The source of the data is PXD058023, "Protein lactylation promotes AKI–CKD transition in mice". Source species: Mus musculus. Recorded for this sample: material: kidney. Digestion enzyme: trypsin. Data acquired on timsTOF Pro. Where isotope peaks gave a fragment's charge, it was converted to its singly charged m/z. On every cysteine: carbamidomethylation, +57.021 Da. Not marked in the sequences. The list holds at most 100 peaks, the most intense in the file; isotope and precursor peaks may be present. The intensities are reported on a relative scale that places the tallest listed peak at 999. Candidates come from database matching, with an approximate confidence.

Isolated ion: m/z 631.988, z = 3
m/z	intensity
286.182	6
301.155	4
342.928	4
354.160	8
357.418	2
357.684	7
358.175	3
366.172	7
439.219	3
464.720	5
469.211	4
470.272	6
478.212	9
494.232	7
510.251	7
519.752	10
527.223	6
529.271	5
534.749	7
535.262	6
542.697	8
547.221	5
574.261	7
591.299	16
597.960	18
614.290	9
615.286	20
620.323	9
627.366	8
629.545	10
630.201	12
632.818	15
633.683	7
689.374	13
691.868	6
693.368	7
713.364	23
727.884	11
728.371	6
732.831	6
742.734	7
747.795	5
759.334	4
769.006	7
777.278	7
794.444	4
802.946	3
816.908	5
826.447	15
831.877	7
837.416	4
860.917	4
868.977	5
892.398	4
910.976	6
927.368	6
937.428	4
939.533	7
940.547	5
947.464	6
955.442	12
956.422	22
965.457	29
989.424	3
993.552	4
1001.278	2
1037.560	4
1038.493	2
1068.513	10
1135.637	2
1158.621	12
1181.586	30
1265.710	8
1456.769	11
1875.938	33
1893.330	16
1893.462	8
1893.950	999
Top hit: CENLHSK(+86.04)LIVSQHSR (prob. 35%); else anything else (prob. 65%)
Precursor neutral mass: 1892.942 Da
Fragment matches: b7-H2O++ (469.211) | y8++ (470.272) | b7++ (478.212) | b8++ (534.749) | b9++ (591.299) | y5 (614.290) | y11++ (689.374) | y6 (713.364) | y13++ (802.946) | b13++ (816.908) | y7 (826.447) | y8 (939.533) | b8 (1068.513) | y9-H2O (1135.637) | b9 (1181.586) | parent (1893.950)